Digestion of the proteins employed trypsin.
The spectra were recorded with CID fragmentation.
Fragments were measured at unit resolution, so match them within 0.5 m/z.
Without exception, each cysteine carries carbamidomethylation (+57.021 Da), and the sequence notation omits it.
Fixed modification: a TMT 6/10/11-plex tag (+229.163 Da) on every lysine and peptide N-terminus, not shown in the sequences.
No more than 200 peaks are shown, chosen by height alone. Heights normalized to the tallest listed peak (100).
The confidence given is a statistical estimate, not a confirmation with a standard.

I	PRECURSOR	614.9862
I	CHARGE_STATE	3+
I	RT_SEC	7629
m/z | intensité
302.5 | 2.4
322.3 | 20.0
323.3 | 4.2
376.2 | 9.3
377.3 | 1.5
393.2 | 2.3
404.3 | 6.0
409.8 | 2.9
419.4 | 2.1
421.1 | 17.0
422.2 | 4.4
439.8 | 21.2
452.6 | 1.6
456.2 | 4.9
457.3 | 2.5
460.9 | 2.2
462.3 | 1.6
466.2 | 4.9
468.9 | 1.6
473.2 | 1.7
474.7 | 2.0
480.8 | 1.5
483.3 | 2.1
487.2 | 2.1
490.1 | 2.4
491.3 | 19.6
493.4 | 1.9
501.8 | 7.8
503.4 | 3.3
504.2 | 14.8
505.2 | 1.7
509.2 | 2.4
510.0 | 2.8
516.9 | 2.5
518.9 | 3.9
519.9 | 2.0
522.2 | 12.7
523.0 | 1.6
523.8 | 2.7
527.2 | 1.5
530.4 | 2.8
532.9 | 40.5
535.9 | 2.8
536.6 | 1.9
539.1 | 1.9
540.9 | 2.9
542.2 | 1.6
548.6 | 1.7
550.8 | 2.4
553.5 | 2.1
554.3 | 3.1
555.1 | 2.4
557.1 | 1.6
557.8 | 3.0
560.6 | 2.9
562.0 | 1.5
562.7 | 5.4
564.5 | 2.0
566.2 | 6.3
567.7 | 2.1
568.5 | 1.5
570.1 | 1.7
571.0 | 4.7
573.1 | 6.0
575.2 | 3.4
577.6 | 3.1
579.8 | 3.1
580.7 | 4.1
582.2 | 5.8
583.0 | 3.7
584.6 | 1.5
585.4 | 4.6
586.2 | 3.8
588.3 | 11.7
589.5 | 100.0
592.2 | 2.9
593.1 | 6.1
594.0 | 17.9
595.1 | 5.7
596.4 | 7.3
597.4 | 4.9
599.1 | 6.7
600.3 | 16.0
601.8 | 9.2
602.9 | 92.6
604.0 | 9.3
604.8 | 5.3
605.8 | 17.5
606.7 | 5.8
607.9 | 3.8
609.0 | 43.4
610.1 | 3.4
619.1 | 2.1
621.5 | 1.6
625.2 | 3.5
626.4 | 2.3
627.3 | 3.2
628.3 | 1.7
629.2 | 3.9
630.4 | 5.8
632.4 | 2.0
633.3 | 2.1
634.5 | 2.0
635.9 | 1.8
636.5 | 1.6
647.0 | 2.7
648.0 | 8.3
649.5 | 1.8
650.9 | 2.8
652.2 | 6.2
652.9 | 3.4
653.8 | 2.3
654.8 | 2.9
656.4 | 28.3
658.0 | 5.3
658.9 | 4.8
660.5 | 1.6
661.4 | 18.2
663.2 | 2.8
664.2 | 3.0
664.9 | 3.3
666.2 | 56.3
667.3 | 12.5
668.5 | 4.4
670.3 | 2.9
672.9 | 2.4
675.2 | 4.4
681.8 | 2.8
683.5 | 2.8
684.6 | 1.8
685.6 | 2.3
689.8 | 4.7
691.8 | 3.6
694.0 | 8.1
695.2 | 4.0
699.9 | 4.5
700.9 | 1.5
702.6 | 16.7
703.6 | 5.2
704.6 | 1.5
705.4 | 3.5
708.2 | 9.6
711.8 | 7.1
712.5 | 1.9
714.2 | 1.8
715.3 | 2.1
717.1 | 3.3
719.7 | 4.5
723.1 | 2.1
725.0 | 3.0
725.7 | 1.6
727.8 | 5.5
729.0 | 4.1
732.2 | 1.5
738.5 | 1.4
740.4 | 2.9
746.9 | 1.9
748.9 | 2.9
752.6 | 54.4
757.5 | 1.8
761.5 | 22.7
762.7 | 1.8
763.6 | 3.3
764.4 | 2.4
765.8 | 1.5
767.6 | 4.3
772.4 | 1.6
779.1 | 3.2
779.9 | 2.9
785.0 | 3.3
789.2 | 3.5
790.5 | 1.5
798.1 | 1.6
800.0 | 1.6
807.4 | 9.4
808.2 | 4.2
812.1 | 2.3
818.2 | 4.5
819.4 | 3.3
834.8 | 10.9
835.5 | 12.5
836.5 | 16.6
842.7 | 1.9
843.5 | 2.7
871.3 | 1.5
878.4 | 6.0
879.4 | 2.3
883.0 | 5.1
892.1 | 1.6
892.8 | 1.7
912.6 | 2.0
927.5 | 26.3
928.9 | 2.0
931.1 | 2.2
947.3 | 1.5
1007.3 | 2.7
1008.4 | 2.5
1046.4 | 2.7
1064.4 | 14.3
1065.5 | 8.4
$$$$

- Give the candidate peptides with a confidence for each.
  1) GEYEVAEGIGSTVFR (confidence 99%)

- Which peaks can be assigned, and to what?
  y3 (421.1) | y4 (522.2) | y6 (666.2) | y8 (836.5) | b4 (708.2) | b5 (807.4) | b6 (878.4) | b6(2+) (439.8) | b8 (1064.4) | b8(2+) (532.9) | b9(2+) (589.5) | b11(2+) (661.4) | b13(2+) (761.5) | b14(2+) (834.8) | b13-18(2+) (752.6) | b7(2+) or y4-18 (504.2) | parent-18(3+) (609.0) | y3+i (422.2) | y4+i (523.0) | y6+i (667.3) | b5+i (808.2) | b6+i (879.4) | b8+i (1065.5)

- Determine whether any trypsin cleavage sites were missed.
  There are none.

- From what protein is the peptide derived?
  BTB/POZ domain-containing protein 10 (BTBD10, Q9BSF8, Homo sapiens), residues 212 to 226; the same sequence is also encoded elsewhere (other genes: 1).

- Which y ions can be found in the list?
  y3, y4, y6 and y8.